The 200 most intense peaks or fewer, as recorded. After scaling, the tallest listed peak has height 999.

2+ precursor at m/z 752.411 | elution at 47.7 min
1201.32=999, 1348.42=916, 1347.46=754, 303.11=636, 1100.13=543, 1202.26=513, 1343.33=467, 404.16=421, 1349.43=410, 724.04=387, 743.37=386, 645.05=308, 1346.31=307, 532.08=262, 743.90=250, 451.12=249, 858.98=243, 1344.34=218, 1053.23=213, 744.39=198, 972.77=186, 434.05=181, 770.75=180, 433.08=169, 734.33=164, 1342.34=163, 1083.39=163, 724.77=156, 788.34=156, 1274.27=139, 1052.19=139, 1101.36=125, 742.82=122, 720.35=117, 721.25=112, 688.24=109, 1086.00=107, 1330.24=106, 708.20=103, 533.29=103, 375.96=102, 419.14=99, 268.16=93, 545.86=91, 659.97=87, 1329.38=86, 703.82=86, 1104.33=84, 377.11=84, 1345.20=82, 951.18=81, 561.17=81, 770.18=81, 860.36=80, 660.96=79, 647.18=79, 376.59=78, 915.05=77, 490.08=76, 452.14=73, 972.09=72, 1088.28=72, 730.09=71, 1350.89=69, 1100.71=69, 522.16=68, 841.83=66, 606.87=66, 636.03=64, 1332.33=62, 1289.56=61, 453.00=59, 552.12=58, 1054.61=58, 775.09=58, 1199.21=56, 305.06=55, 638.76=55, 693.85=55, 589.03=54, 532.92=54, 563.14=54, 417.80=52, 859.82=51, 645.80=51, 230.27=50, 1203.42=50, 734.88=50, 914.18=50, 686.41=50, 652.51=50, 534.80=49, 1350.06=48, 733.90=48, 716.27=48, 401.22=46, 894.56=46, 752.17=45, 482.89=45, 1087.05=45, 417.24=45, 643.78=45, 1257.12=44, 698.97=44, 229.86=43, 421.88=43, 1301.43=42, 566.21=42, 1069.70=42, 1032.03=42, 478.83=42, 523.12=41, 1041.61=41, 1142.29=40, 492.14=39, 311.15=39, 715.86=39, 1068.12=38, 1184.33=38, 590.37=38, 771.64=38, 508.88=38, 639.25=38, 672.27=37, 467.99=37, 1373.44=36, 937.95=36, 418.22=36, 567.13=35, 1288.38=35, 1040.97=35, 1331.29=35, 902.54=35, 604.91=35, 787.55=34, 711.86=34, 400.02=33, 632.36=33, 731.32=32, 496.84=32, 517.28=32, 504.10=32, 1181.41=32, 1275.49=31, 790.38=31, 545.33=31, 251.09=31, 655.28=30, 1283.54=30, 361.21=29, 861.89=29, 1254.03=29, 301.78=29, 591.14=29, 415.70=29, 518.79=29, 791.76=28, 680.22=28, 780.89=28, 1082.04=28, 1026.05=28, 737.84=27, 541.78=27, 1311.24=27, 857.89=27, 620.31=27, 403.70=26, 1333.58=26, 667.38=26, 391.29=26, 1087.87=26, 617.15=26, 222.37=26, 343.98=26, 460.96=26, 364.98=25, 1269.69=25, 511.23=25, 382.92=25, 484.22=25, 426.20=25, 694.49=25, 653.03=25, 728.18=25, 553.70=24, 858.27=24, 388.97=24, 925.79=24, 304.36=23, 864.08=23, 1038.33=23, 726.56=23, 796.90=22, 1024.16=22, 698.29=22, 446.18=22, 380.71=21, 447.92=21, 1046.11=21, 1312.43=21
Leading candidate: (+304.21)-VQIVNNNN(+0.98)GAR (95%)
Elemental formula: C56[13C]7H107N19[15N]2O21
Calculated monoisotopic mass: 1502.8126 Da
Matched intensity: 24%
Cleavages seen: 4 of 10
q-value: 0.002
Residues whose order the peaks leave open: Q2-I3, V4-N8, G9-A10
Assigned peaks: 303.11 = y3, 375.96 = a1, 404.16 = b1, 532.08 = y5 or b2, 645.05 = b3, 743.37 = prec-18^2+, 1083.39 = y10-17, 1100.13 = y10, 1201.32 = b8, 1202.26 = b8 M+1, 1329.38 = b10

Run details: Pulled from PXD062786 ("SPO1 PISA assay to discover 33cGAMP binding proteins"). In terms of species, the sample is from Bacillus phage SPO1. Experimental condition: material: phage-infected cell lysate; extract: soluble protein after heat treatment (PISA); multiplexed conditions: buffer control, 3′3′-cGAMP 200 µM, 3′3′-cGG 200 µM; heat gradient 48–58 °C. enzyme=trypsin. Instrument: Orbitrap Eclipse; fragmentation: CID. Fragment masses are of low resolution, good to about 0.5 m/z.